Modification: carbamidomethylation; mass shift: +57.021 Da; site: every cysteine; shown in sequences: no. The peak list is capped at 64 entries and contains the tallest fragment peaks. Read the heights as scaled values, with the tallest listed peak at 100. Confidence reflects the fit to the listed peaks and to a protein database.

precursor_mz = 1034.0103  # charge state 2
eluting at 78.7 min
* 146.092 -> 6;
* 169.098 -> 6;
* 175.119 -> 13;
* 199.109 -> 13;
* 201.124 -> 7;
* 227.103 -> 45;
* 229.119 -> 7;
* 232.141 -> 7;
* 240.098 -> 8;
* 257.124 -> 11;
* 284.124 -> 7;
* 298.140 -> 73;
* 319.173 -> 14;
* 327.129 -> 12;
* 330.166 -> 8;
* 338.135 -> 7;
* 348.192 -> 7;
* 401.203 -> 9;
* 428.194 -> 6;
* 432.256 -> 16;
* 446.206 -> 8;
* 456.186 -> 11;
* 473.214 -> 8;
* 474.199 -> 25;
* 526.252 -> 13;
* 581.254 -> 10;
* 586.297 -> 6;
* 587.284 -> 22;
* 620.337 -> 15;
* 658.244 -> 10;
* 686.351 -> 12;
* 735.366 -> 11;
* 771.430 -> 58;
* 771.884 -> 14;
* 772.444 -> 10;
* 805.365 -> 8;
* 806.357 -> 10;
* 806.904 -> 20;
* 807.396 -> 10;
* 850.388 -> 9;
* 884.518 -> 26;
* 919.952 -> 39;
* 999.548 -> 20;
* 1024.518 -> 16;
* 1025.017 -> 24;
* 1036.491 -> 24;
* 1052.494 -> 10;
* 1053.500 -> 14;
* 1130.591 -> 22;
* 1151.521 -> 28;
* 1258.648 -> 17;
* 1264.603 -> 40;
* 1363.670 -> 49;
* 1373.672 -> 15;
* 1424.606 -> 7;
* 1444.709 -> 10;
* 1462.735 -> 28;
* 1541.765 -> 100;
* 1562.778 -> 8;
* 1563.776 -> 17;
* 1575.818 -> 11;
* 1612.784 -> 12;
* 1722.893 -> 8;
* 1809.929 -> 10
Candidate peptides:
#1 VEPEAPADQMDLPLELSGR (99%)
Modified residues: none
Molecular formula: C88H143N23O32S
Calculated monoisotopic mass: 2065.9990 Da
Error: +3.4 ppm
Intensity explained: 44%
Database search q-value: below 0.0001
Source protein: Uncharacterized protein (MXAN_5884, Q1D002)
Organism: Myxococcus xanthus
Measured neutral mass: 2066.006 Da
Marked peaks: 175.119 (y1), 201.124 (a2), 229.119 (b2), 232.141 (y2), 284.124 (int PAD), 298.140 (int PEA), 319.173 (y3), 330.166 (int ELS), 432.256 (y4), 526.252 (b5), 581.254 (int PEAPAD), 771.430 (y7), 806.904 (y15^2+), 884.518 (y8), 919.952 (y17^2+), 999.548 (y9), 1130.591 (y10), 1258.648 (y11), 1373.672 (y12), 1444.709 (y13), 1541.765 (y14)

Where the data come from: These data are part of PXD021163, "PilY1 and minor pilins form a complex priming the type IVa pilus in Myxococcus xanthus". Sample from Myxococcus xanthus DK 1622. Recorded for this sample: strain: DK1622 derivative. The sample was digested using trypsin. MS instrument: Q Exactive.